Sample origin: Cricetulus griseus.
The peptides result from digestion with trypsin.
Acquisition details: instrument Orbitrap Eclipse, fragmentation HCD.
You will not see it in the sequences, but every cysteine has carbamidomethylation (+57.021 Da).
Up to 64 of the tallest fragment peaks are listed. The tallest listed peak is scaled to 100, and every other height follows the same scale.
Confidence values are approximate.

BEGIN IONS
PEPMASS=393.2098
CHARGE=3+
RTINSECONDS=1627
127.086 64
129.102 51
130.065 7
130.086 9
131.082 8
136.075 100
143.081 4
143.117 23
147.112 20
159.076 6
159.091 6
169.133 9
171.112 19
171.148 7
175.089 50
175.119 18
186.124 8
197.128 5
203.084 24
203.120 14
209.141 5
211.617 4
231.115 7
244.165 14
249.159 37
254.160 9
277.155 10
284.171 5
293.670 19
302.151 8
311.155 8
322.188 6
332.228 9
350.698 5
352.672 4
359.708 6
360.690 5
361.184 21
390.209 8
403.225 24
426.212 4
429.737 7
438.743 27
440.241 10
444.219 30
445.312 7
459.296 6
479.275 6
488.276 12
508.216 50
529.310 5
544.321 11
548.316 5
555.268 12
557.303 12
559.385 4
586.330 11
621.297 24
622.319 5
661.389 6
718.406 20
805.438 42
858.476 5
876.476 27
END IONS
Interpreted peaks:
y1 +K: 147.112
y3 +GK: 332.228
y4 +L: 445.312
y6 +SE: 661.389
y7 +G: 718.406
y7++: 359.708
y8 +S: 805.438
y8++: 403.225
y9 +A: 876.476
y9++: 438.743
y10++ +V: 488.276
b2 +AM: 203.084
b3 +V: 302.151
y1-H2O: 129.102
y1-NH3: 130.086
y6-H2O++: 322.188
y7-H2O++: 350.698
y9-H2O++: 429.737
y10-H2O++: 479.275
a2: 175.089
Peptide matches:
1. AMVASGSELGKK: firm, 99%
Modifications: none; Monoisotopic mass: 1176.6173 Da; Precursor error: -8.2 ppm; Backbone bonds with an ion: 8 of 11; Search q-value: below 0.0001; Measured neutral mass: 1176.608 Da; Order not fixed by the main ion series: A1-M2, S7-E8, G10-K11